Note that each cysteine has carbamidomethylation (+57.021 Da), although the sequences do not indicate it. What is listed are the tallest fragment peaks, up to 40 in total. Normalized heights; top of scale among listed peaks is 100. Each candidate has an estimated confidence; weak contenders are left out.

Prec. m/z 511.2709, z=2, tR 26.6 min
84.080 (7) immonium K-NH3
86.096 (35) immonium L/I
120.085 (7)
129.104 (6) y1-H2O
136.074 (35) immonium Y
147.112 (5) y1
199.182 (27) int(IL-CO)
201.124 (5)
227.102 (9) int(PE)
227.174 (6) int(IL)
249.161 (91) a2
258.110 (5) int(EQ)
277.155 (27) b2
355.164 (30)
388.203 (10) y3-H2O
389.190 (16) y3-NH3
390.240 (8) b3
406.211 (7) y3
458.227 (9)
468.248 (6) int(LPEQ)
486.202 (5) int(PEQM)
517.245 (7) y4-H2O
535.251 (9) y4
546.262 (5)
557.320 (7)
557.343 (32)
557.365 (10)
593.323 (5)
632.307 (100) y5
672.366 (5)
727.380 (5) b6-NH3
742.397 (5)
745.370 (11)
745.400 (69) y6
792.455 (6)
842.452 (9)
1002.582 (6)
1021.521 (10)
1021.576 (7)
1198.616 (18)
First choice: YILPEQMK (confident)
Modifications: none; Calculated mass: 1020.5314 Da; Mass error: -4.1 ppm; Residues the ladder does not order: Y1-I2, Q6-M7

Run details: Sample source (organism): Schistosoma haematobium. First in-depth proteomic characterisation of Schistosoma haematobium extracts that interact with the host: adult excretory/secretory products, adult tegument, egg excretory/secretory products and soluble egg antigens. Adult ES, tegument and egg ES were fractionated by OFFGEL electrophoresis into 24 fractions per replicate, while soluble egg antigen samples were digested in solution; numbers of replicates differ between extracts. Sample details: run type: fraction series; strain: Egyptian strain; extract: OFFGEL fraction, trypsin digest; fraction: 10. Digestion enzyme: trypsin. MS/MS acquired on TripleTOF 5600.